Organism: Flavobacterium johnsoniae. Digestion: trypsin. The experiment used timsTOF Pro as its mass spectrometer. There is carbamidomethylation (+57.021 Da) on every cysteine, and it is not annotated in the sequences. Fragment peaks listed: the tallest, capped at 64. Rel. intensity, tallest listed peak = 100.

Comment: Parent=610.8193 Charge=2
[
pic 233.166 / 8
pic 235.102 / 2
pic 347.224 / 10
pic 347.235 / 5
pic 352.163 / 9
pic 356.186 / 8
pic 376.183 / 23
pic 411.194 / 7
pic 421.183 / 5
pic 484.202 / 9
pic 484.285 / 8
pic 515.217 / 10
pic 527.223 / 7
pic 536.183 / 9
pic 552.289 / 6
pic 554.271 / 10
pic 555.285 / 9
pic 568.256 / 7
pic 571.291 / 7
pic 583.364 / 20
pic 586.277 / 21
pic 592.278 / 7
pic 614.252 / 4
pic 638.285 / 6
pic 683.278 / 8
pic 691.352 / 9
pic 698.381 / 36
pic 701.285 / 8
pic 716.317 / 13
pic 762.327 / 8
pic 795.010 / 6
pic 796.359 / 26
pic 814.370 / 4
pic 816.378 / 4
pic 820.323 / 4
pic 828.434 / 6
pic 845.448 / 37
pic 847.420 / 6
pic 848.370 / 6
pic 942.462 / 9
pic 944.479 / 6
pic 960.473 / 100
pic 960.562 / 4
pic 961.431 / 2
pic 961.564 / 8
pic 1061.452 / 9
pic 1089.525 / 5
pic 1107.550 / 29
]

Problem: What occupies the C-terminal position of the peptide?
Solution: Lysine, K.

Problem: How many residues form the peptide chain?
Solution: A total of 10 residues.

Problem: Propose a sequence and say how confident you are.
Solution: LFDFDVHSLK
Assignment confidence: 0.99

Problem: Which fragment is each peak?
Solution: a2 = 233.166; y3 = 347.224; b3 = 376.183; y4 = 484.285; y9++ = 554.271; y5 = 583.364; b5 = 638.285; y6 = 698.381; y7-NH3 = 828.434; y7 = 845.448; y8-H2O = 942.462; y8 = 960.473; b8 = 961.431; y9-H2O = 1089.525; y9 = 1107.550

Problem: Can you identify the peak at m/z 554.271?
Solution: The signal at m/z 554.271 is annotated y9++: the last 9 residues (FDFDVHSLK), charge 2+.